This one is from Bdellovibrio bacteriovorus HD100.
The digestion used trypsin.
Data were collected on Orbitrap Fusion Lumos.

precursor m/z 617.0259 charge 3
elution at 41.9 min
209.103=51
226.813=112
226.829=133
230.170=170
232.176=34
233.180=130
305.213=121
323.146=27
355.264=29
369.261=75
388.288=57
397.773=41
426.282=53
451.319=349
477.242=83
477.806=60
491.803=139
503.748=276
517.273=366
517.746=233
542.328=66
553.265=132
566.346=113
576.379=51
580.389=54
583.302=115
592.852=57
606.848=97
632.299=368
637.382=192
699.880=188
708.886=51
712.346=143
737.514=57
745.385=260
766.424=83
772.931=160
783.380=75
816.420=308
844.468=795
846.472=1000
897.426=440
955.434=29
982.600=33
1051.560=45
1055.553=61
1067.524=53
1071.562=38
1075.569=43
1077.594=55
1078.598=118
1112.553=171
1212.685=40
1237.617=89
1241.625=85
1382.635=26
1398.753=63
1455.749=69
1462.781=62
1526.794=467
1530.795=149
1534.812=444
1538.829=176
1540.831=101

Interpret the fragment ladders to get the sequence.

The 3+ precursor at m/z 617.0259 corresponds to a neutral mass of 1848.056 Da.

y ions, from the C-terminus, starting at water plus a proton (19.018):
y1 451.319: +432.301 = K(+304.21)
y2 566.346: +115.027 = D
y3 637.382: +71.036 = A
y4 766.424: +129.042 = E
y? 1112.553: +346.129 = a gap, not read here
Beyond the last y ion, up to the whole peptide (MH+): 736.51 = K(+304.21) with the terminal +304.21

Starting from a proton (1.007), the b series reads from the N-terminus:
b1 737.514: +736.507 = K(+304.21) with the terminal +304.21
b? 982.600: +245.086 = a gap that could be M + N
b? 1212.685: +230.085 = a gap that could be E + T
b? 1398.753: +186.068 = a gap that could be W, or A + D, or E + G
From the final b ion to the full peptide (MH+, water subtracted): 432.30 = K(+304.21)

Given the precursor mass, the b ion at 982.600 and the y ion at 766.424 break bonds that are 101.05 apart: T

So far the sequence reads [TMTpro]-K[TMTpro]<245.086>TEADK[TMTpro], with masses in place of the unread parts.

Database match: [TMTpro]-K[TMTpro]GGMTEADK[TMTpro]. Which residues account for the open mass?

- GGM: calculated 245.083, observed 245.086
The peptide's calculated mass is 1848.060 Da.

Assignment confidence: 0.99
Labelled peaks: 451.319 y1 +K[TMTpro], 566.346 y2 +D, 637.382 y3 +A, 766.424 y4 +E, 1112.553 y8, 737.514 b1 +[TMTpro]-K[TMTpro], 369.261 b1 2+, 397.773 b2 2+ +G, 426.282 b3 2+ +G, 982.600 b4 +M, 491.803 b4 2+, 542.328 b5 2+ +T, 1212.685 b6 +E, 606.848 b6 2+, 1398.753 b8 +AD, 699.880 b8 2+, 305.213 tag ion